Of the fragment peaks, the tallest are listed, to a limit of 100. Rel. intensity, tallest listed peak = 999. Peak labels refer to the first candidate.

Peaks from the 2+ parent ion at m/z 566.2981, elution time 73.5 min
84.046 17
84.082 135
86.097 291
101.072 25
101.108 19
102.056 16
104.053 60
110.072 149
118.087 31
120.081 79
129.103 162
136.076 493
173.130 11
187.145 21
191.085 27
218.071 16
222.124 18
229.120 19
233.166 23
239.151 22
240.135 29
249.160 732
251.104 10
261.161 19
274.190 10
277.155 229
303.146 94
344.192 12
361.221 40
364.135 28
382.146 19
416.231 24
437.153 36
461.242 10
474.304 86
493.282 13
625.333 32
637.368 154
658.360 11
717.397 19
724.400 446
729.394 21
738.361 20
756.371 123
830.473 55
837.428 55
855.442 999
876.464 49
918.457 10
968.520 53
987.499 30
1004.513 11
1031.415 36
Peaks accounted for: 118.087 is y1 +V, 274.190 is y2 +R, 361.221 is y3 +S, 474.304 is y4 +I, 637.368 is y5 +Y, 724.400 is y6 +S, 855.442 is y7 +M, 968.520 is y8 +I, 277.155 is b2 +YI, 344.192 is y3-NH3, 837.428 is y7-H2O, 249.160 is a2, 251.104 is internal-SY, 364.135 is internal-MSY-H2O, 382.146 is internal-MSY, 86.097 is immonium L/I, 104.053 is immonium M, 136.076 is immonium Y
Putative peptide: YIMSYISRV [99%]
Error: +2.0 ppm | Matched intensity: 73% | Bonds covered: 8 of 8 | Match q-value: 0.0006 | Source protein: Unconventional myosin-Ie (MYO1E, Q12965) | Residues: 124-132 | Protein's organism: Homo sapiens | Neutral mass: 1130.582 Da | Order not fixed by the main ion series: none
Looks chimeric with: KQFAEILHF, 2+, precursor 566.81. Ions: 303.146 is y2, 416.231 is y3, 658.360 is y5, 717.397 is b6, 729.394 is y6, 830.473 is b7, 876.464 is y7

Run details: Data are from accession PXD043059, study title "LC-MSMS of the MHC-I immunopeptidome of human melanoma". The sample was prepared from Homo sapiens. Sample details: extract: MHC class I immunoprecipitated peptides. Sample preparation did not include digestion with a protease. Source instrument: orbitrap.